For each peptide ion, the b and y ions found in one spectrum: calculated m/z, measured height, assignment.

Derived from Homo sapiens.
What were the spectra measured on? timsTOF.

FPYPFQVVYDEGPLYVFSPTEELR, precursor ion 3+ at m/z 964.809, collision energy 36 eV
408.192 = 42 <b3>, 489.748 = 66 <y8++>, 620.814 = 33 <y10++>,
725.882 = 62 <y12++>, 744.389 = 42 <y6>, 831.421 = 20 <y7>,
957.960 = 100 <y16++>, 978.489 = 66 <y8>, 978.508 = 39 <b8>,
1077.557 = 56 <y9>, 1141.572 = 22 <b9>, 1240.621 = 22 <y10>,
1442.663 = 36 <b12>

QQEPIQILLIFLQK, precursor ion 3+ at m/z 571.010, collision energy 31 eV
535.324 = 25 <y4>, 596.304 = 67 <b5>, 648.408 = 34 <y5>,
724.362 = 48 <b6>, 761.492 = 100 <y6>, 837.446 = 69 <b7>,
874.576 = 99 <y7>, 987.660 = 25 <y8>

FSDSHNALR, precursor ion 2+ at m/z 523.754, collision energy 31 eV
235.108 = 21 <b2>, 350.135 = 12 <b3>, 359.240 = 24 <y3>,
437.167 = 12 <b4>, 473.283 = 55 <y4>, 574.226 = 27 <b5>,
610.342 = 42 <y5>, 688.269 = 21 <b6>, 697.374 = 100 <y6>,
759.306 = 8 <b7>, 812.401 = 48 <y7>, 872.390 = 10 <b8>,
899.433 = 72 <y8>

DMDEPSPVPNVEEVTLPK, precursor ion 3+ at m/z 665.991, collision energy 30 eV
458.297 = 100 <y4>, 557.366 = 91 <y5>, 686.408 = 56 <y6>

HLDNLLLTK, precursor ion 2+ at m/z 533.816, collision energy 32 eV
248.160 = 33 <y2>, 251.150 = 30 <b2>, 361.245 = 27 <y3>,
474.329 = 34 <y4>, 480.220 = 22 <b4>, 593.304 = 100 <b5>,
701.456 = 37 <y6>, 706.388 = 40 <b6>, 816.483 = 73 <y7>,
819.472 = 27 <b7>, 920.520 = 28 <b8>, 929.567 = 35 <y8>

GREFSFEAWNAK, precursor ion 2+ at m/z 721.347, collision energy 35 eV
332.193 = 84 <y3>, 343.172 = 54 <b3>, 490.241 = 28 <b4>,
518.272 = 62 <y4>, 577.273 = 56 <b5>, 589.309 = 25 <y5>,
724.341 = 52 <b6>, 853.384 = 100 <b7>, 865.420 = 52 <y7>,
924.421 = 41 <b8>, 952.452 = 31 <y8>, 1110.500 = 30 <b9>,
1224.543 = 76 <b10>, 1228.563 = 45 <y10>, 1295.580 = 45 <b11>

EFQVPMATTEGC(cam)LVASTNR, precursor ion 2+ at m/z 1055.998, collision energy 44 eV
405.177 = 57 <b3>, 477.242 = 39 <y4>, 504.245 = 100 <b4>,
548.279 = 39 <y5>, 647.347 = 46 <y6>, 904.423 = 35 <b8>,
977.483 = 39 <y9>, 1005.471 = 61 <b9>, 1207.574 = 22 <y11>,
1308.621 = 41 <y12>, 1379.658 = 35 <y13>, 1607.752 = 35 <y15>